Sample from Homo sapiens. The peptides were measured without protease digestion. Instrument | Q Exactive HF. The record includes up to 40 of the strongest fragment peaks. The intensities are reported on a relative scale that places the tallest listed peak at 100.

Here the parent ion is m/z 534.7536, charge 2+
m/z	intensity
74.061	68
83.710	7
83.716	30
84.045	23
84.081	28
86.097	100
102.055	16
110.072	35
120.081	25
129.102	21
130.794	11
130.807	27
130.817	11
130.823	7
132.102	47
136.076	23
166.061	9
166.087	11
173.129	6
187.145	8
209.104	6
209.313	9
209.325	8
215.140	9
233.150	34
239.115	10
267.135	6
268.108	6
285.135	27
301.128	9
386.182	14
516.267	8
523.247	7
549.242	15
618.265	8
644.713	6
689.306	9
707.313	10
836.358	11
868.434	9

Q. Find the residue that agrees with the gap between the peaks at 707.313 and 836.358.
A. The match is glutamate (E): gap 129.045, residue mass 129.043.

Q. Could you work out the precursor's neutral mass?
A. Take the m/z, subtract 1.00728, multiply what remains by 2, and you get 1067.493 Da.

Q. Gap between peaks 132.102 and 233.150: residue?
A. A gap of 101.048 fits threonine (T), residue mass 101.048.

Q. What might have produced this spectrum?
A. FHTSYAETL [99%]

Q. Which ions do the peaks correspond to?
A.
ion	m/z
y1	132.102
y2	233.150
b2	285.135
b3	386.182
b6	707.313
b7	836.358
y2-H2O	215.140
b5-H2O	618.265
b6-H2O	689.306
int(HT)	239.115
imm T	74.061
imm E-H2O	84.045
imm L/I	86.097
imm E	102.055
imm H	110.072
imm F	120.081
imm Y	136.076